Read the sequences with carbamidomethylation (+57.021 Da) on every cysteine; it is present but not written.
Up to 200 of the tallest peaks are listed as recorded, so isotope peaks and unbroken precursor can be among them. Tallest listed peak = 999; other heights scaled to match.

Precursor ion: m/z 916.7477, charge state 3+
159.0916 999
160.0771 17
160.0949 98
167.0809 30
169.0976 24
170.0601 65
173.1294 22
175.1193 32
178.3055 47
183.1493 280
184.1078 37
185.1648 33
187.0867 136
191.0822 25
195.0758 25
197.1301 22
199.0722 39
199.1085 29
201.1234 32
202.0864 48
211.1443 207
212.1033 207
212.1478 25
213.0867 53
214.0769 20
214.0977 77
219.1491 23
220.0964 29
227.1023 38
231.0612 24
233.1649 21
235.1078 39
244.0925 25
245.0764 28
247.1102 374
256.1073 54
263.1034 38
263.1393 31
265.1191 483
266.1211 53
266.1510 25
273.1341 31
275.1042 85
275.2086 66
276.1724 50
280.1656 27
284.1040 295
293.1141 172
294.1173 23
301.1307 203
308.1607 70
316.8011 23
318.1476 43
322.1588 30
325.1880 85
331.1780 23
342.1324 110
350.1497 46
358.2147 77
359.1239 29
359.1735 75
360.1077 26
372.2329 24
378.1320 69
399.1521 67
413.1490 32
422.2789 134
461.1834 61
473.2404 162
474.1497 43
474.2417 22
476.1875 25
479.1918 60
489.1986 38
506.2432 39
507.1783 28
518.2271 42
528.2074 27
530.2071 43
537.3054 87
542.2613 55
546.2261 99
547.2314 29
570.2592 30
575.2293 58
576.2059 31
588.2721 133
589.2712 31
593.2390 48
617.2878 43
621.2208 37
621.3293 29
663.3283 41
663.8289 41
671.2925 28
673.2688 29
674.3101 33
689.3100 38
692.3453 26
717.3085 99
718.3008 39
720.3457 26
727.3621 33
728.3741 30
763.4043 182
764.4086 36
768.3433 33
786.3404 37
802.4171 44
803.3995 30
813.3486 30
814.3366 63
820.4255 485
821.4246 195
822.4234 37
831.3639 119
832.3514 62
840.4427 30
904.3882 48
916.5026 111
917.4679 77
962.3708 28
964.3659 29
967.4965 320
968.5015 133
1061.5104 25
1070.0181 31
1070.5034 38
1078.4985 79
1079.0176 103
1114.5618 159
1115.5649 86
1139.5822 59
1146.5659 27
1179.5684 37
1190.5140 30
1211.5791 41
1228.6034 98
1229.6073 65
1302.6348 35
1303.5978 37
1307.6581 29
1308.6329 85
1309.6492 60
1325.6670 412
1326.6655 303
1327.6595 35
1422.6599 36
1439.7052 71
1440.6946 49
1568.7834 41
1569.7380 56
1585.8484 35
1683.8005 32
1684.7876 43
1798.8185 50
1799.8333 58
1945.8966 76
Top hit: EYWNPLFDDENPNFFGPEDFKK 0.99
Modified residues: none
Chemical formula: C130H170N28O39
Theoretical neutral mass: 2747.2180 Da
Precursor mass error: +1.2 ppm
Intensity explained: 68%
Backbone bonds with an ion: 16 of 21
Interpreted peaks: 159.0916 = W immonium, 160.0949 = W immonium 13C, 183.1493 = internal PL-CO, 184.1078 = internal NP-CO, 199.1085 = internal PE-CO, 211.1443 = internal PL, 212.1033 = internal NP, 212.1478 = internal PL 13C, 227.1023 = internal PE, 231.0612 = internal DD, 235.1078 = internal FD-CO, 244.0925 = internal EN, 245.0764 = internal DE, 263.1034 = internal FD, 265.1191 = a2, 266.1211 = a2 13C, 273.1341 = internal WN-CO, 275.1042 = b2-H2O, 275.2086 = y2, 276.1724 = internal FK, 293.1141 = b2, 294.1173 = b2 13C, 301.1307 = internal WN, 322.1588 = internal YW-CO, 325.1880 = internal NPL, 342.1324 = internal PED, 350.1497 = internal YW, 358.2147 = internal PLF, 359.1239 = internal DEN, 359.1735 = internal PNF, 360.1077 = internal DDE, 378.1320 = internal FDD, 399.1521 = internal GPED, 422.2789 = y3, 461.1834 = b3-H2O, 473.2404 = internal PLFD, 474.1497 = internal DDEN, 474.2417 = internal PLFD 13C, 479.1918 = b3, 489.1986 = internal PEDF, 506.2432 = internal PNFF, 507.1783 = internal FDDE, 537.3054 = y4, 575.2293 = b4-H2O, 576.2059 = b4-NH3, 588.2721 = internal PLFDD, 589.2712 = internal PLFDD 13C, 593.2390 = b4, 663.3283 = y11^2, 663.8289 = y11^2 13C, 673.2688 = b5-NH3, 717.3085 = internal PLFDDE, 720.3457 = y12^2, 763.4043 = y6, 764.4086 = y6 13C, 786.3404 = b6-NH3, 802.4171 = y7-H2O, 803.3995 = y7-NH3, 820.4255 = y7, 821.4246 = y7 13C, 822.4234 = y7 13C2, 967.4965 = y8, 968.5015 = y8 13C, 1078.4985 = y18^2, 1114.5618 = y9, 1115.5649 = y9 13C, 1211.5791 = y10-NH3, 1228.6034 = y10, 1229.6073 = y10 13C, 1307.6581 = y11-H2O, 1308.6329 = y11-NH3, 1325.6670 = y11, 1326.6655 = y11 13C, 1327.6595 = y11 13C2, 1422.6599 = y12-NH3, 1439.7052 = y12, 1683.8005 = y14, 1798.8185 = y15, 1799.8333 = y15 13C, 1945.8966 = y16

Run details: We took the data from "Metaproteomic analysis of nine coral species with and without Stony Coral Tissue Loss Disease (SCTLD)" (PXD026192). Metaproteomic survey of the coral holobiont in nine reef-building coral species sampled as apparently healthy colonies or colonies with Stony Coral Tissue Loss Disease (SCTLD), to find molecular traits of disease progression shared across species. The runs here cover six species. The digesting enzyme was trypsin. Acquired on Orbitrap Fusion Lumos.